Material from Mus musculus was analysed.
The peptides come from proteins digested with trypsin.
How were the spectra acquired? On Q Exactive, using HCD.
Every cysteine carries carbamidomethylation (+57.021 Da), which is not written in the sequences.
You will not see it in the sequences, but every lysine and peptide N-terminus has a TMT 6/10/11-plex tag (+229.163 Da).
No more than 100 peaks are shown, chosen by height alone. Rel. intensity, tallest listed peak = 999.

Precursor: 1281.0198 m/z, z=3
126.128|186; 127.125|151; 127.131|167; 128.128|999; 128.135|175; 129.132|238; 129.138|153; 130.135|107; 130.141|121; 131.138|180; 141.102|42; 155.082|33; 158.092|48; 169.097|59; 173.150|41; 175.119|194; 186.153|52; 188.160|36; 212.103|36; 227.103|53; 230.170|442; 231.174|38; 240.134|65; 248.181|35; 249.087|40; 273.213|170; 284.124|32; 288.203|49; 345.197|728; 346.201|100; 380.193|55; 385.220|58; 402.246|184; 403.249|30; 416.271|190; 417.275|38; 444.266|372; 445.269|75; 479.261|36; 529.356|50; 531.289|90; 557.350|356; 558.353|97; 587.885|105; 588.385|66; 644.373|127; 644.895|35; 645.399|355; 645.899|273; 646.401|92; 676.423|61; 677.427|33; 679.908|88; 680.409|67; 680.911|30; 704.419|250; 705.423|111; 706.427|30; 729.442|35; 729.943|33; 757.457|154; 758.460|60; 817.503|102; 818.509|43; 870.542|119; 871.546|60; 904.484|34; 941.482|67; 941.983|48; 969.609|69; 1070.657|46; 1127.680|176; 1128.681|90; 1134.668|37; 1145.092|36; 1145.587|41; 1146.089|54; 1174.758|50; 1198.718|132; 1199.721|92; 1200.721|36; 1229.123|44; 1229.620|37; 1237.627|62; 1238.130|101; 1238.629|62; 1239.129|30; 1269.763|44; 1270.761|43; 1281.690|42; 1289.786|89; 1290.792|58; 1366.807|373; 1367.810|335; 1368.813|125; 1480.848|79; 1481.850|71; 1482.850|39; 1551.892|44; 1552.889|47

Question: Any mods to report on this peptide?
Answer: No reportable modification.

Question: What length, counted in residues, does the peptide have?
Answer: It contains 31 residues.

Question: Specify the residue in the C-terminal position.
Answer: Arginine, i.e. R.

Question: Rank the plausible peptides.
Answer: VLFLKDCVGPEVENACANPAAGTVILLENLR
Estimated confidence: probable

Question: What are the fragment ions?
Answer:
reporter 126.128
reporter 127.125
reporter 127.131
reporter 128.128
reporter 128.135
reporter 129.132
reporter 129.138
reporter 130.135
reporter 130.141
reporter 131.138
y1-NH3+ 158.092
y1+ 175.119
tag ion 230.170
tag ion isotope 231.174
int PAA 240.134
int GPE 284.124
y2+ 288.203
y3-NH3+ 385.220
y3+ 402.246
y3+ isotope 403.249
y4+ 531.289
b6++ 587.885
b6++ isotope 588.385
y5+ 644.373
y6+ 757.457
y6+ isotope 758.460
y7+ 870.542
y7+ isotope 871.546
y8+ 969.609
y9+ 1070.657
y10+ 1127.680
y10+ isotope 1128.681
b6+ 1174.758
y11+ 1198.718
y11+ isotope 1199.721
y11+ 2nd isotope 1200.721
y12+ 1269.763
y12+ isotope 1270.761
y13+ 1366.807
y13+ isotope 1367.810
y13+ 2nd isotope 1368.813
y14+ 1480.848
y14+ isotope 1481.850
y14+ 2nd isotope 1482.850
y15+ 1551.892
y15+ isotope 1552.889

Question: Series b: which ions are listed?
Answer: b6.